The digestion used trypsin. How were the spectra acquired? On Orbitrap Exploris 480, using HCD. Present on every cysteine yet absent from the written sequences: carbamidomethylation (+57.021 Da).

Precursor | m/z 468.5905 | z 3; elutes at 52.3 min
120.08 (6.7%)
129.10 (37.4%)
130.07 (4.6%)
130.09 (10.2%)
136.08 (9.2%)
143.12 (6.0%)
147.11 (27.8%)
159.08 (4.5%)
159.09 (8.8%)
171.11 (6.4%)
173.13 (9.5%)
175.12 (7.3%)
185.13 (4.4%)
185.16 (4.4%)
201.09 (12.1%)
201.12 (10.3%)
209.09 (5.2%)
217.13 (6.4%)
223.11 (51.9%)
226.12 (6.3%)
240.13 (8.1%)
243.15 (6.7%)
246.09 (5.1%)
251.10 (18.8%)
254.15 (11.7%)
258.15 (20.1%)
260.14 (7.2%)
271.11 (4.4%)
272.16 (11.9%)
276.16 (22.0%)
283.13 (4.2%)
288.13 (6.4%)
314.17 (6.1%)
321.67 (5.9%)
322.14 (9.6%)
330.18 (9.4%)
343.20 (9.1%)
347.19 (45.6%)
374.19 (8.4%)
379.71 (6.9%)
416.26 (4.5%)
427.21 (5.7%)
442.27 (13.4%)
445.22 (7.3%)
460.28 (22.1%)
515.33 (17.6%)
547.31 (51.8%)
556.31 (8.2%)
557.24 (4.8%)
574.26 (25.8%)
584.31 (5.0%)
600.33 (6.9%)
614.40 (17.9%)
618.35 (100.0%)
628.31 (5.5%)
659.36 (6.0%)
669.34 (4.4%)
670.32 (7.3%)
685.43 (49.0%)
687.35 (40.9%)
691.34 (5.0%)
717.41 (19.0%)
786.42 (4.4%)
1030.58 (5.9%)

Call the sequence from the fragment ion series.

Precursor: m/z 468.5905; charge: 3+; neutral mass: 1402.750 Da.

y ladder (C-terminus first), start = water + proton (19.018):
y1 147.11: +128.09 = K
y2 276.16: +129.05 = E
y3 347.19: +71.03 = A
y4 460.28: +113.09 = L/I
y5 547.31: +87.03 = S
y6 618.35: +71.04 = A
y7 717.41: +99.06 = V
y? 1030.58: +313.17 = an unassigned stretch
From: last y ion; to: whole peptide (MH+); difference: 373.18 = an unassigned stretch

b ions in order from the N-terminus, measured from a proton (1.007):
b2 246.09: +245.08 = maybe M + N; order not shown
b3 374.19: +128.10 = K
b4 445.22: +71.03 = A
b5 574.26: +129.04 = E
b6 687.35: +113.09 = L/I
b7 786.42: +99.07 = V

From these steps alone: [245.08 Da]KAELVASLAEK. L stands for leucine or isoleucine, which have the same mass.

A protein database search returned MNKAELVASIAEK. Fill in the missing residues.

MN accounts for the 245.08 gap (calc. 245.083).
Calculated mass 1402.749 Da; observed 1402.750 Da.

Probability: 0.99
Peaks accounted for: 129.10 (y1-18), 130.09 (y1-17), 143.12 (internal VA-28), 147.11 (y1), 159.08 (internal AS), 171.11 (internal VA), 173.13 (internal SI-28), 185.13 (internal IA), 201.09 (internal AE), 201.12 (internal SI), 243.15 (internal NK), 246.09 (b2), 254.15 (internal ASI-18), 258.15 (y2-18), 272.16 (internal ASI), 276.16 (y2), 314.17 (internal AEL), 343.20 (internal ASIA), 347.19 (y3), 374.19 (b3), 427.21 (b4-18), 442.27 (y4-18), 445.22 (b4), 460.28 (y4), 547.31 (y5), 557.24 (b5-17), 574.26 (b5), 600.33 (y6-18), 618.35 (y6), 659.36 (a6), 669.34 (b6-18), 670.32 (b6-17), 687.35 (b6), 717.41 (y7), 786.42 (b7), 1030.58 (y10)
Likely interfering peptide: SYAVVQLR, charge 2, m/z 468.27; its peaks: 175.12 (y1), 251.10 (b2), 322.14 (b3), 416.26 (y3), 515.33 (y4), 614.40 (y5), 685.43 (y6)